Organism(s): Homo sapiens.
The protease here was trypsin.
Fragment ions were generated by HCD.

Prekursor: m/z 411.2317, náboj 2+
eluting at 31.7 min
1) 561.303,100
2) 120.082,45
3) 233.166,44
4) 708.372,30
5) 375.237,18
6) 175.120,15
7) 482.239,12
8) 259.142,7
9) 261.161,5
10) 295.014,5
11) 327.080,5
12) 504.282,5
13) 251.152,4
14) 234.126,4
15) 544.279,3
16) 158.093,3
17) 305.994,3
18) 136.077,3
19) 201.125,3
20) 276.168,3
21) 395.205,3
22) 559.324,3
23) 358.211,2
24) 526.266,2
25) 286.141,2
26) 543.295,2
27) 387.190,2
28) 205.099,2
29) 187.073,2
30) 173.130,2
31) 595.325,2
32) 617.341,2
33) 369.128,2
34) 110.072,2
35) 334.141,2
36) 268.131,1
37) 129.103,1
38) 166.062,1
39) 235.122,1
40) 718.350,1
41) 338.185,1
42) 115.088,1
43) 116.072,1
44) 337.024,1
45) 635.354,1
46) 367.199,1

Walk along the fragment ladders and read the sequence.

The 2+ precursor ion, m/z 411.2317, has neutral mass 820.449 Da.

In the y series, reading runs from the C-terminus and begins at water plus a proton (19.018):
y1 175.120: +156.102 = R
y2 276.168: +101.048 = T
y3 375.237: +99.069 = V
y4 504.282: +129.045 = E
y5 561.303: +57.021 = G
y6 708.372: +147.069 = F
Remaining mass between the last y ion and MH+: 113.08 = L/I

The spectrum matches LFGEVTR, whose calculated mass is 820.444 Da. Caveat: nothing in these steps tells L from I.

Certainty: 99%
Peak assignments:
- y1, 175.120
- y2, 276.168
- y3, 375.237
- y4, 504.282
- y5, 561.303
- y6, 708.372
- b2, 261.161
- y1-NH3, 158.093
- y2-NH3, 259.142
- y3-NH3, 358.211
- y5-H2O, 543.295
- y5-NH3, 544.279
- a2, 233.166
- int. VT-CO, 173.130
- int. GE, 187.073
- int. VT, 201.125
- int. FG, 205.099
- int. GEV-H2O, 268.131
- int. GEV, 286.141
- int. FGE, 334.141
- int. GEVT, 387.190
- imm. F, 120.082